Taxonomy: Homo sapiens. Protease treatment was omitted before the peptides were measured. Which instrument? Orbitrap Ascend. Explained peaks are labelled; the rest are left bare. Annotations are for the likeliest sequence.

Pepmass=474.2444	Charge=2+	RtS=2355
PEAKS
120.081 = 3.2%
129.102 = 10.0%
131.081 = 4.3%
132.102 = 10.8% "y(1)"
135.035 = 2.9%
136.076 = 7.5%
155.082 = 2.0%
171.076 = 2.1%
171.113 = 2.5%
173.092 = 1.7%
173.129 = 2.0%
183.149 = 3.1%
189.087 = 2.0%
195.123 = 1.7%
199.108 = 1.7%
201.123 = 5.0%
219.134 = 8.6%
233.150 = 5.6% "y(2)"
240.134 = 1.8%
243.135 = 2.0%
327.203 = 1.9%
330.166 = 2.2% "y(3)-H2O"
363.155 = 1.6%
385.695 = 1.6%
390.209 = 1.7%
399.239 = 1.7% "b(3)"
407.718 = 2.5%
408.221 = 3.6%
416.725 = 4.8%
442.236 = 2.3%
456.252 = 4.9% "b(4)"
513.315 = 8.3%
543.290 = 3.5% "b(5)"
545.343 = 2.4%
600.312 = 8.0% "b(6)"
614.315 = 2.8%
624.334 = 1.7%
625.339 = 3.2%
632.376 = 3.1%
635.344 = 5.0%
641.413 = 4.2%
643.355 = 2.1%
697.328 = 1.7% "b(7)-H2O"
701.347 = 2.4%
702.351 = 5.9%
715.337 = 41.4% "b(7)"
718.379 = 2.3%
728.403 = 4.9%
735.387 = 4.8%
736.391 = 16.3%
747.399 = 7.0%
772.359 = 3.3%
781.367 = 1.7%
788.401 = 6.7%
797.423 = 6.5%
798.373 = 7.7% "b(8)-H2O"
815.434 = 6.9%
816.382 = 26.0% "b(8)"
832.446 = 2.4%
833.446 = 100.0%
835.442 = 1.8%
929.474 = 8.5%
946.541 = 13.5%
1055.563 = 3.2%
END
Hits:
1. RELGSGDTL: almost certain
Formula: C38H66N12O16
Monoisotopic mass: 946.4720 Da
Precursor error: +2.4 ppm
Bonds covered: 6 of 8
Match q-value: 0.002
Protein's organism: Homo sapiens
Precursor neutral mass: 946.474 Da
Stretches of unproven order: R1-L3